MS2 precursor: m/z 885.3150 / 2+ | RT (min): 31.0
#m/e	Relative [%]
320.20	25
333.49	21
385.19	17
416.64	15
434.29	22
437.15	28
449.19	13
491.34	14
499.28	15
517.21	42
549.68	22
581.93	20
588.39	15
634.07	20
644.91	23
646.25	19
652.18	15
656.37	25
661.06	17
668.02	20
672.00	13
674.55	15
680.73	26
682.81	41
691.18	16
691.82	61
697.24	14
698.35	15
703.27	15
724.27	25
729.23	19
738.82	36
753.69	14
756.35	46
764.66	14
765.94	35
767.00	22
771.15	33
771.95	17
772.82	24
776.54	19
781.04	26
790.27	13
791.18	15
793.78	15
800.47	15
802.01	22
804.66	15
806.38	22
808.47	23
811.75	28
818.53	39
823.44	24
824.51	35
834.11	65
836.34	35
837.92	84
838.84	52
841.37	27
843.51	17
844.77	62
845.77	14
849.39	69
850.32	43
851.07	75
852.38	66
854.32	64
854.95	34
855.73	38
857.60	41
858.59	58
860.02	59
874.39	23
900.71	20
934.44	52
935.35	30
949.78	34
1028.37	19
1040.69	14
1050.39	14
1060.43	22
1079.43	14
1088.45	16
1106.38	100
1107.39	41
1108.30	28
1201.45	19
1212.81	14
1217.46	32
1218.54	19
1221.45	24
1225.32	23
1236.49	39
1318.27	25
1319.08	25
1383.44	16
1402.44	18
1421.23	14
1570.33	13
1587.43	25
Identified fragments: y2 333.49; y3 434.29; y6 934.44; y8 1106.38; y10^2 691.82; y11^2 756.35; b7 836.34; b8 1079.43; y8-H2O 1088.45; b4-H2O 517.21; b5-H2O 646.25; b6-H2O 703.27; y6 iso1 935.35; y8 iso1 1107.39
Candidate: EEEM[+15.9949]EGDY[+79.9663]QETWK
Match confidence: 99%
Competing matches: none found
Modifications: oxidation on M4 and phosphorylation on Y8
Formula: C71H101N16O33PS
Theoretical neutral mass: 1768.6175 Da
Precursor error: -1.2 ppm
Bonds covered: 7 of 12
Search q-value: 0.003
Protein: Elongin-A (ELOA, Q14241)
Position in protein: 105-117
Observed mass: 1768.615 Da
Residues whose order the peaks leave open: M4-E5, G6-D7, Q9-E10, W12-K13

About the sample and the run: The sample derives from Homo sapiens. Conditions of this sample: strain: HEK293 SHP2 knockout; material: cells; genotype: SHP2 C459S/D425A substrate-trapping mutant. Protein digestion was performed with trypsin. The instrument in this experiment was LTQ Orbitrap Velos; ions were fragmented by CID. Fragment tolerance: 0.5 m/z.